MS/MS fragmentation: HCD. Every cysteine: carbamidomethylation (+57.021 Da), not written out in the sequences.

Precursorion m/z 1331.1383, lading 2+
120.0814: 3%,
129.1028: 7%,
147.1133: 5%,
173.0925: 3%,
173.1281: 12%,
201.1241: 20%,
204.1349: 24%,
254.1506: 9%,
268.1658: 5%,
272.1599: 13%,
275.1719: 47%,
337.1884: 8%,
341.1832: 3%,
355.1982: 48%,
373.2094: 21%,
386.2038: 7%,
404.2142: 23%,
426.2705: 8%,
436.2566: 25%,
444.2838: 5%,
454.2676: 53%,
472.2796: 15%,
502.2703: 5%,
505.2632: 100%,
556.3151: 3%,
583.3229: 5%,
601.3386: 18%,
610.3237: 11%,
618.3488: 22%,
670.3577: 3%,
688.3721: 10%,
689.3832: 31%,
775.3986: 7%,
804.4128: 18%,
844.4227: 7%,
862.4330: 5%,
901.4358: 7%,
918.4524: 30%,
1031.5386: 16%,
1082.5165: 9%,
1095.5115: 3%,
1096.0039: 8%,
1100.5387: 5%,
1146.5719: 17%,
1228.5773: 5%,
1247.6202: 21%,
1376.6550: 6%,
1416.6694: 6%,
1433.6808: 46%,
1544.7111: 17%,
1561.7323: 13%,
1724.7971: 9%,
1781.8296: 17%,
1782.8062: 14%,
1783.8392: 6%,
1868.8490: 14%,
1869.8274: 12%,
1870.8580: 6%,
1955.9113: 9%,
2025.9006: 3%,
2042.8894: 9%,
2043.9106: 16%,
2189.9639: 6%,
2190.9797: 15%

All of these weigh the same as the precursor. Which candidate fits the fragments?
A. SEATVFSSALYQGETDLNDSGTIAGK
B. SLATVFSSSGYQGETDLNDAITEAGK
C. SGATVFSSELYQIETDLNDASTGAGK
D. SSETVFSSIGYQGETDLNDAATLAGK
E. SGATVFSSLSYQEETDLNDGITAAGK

It is B, SLATVFSSSGYQGETDLNDAITEAGK. Ion types: b and y; matched: 5 for A, 29 for B, 4 for C, 3 for D and 8 for E.

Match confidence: 99%
Fragment matches: 505.26 -> y(5), 454.27 -> b(5)-18, 355.20 -> b(4)-18, 275.17 -> y(3), 1433.68 -> y(14), 689.38 -> y(7), 918.45 -> y(9), 204.13 -> y(2), 404.21 -> y(4), 618.35 -> y(6), 373.21 -> b(4), 1247.62 -> y(12), 201.12 -> b(2), 804.41 -> y(8), 601.34 -> b(6)-18, 1146.57 -> y(11), 1781.83 -> y(17), 1544.71 -> y(15)-17, 2043.91 -> b(20), 1031.54 -> y(10), 472.28 -> b(5), 2190.98 -> y(21) isotope, 1868.85 -> y(18), 272.16 -> b(3), 1561.73 -> y(15), 173.13 -> a(2), 688.37 -> b(7)-18, 1724.80 -> y(16), 1955.91 -> y(19), 2042.89 -> y(20), 254.15 -> b(3)-18, 1082.52 -> b(11)-18, 775.40 -> b(8)-18, 901.44 -> y(9)-17, 129.10 -> y(1)-18, 386.20 -> y(4)-18, 2189.96 -> y(21), 1376.66 -> y(13), 1416.67 -> y(14)-17, 444.28 -> a(5), 147.11 -> y(1), 1228.58 -> b(12), 862.43 -> b(9)-18, 1100.54 -> b(11), 173.09 -> internal AT, 120.08 -> imm. F, 2025.90 -> b(20)-18, 1095.51 -> y(21)^2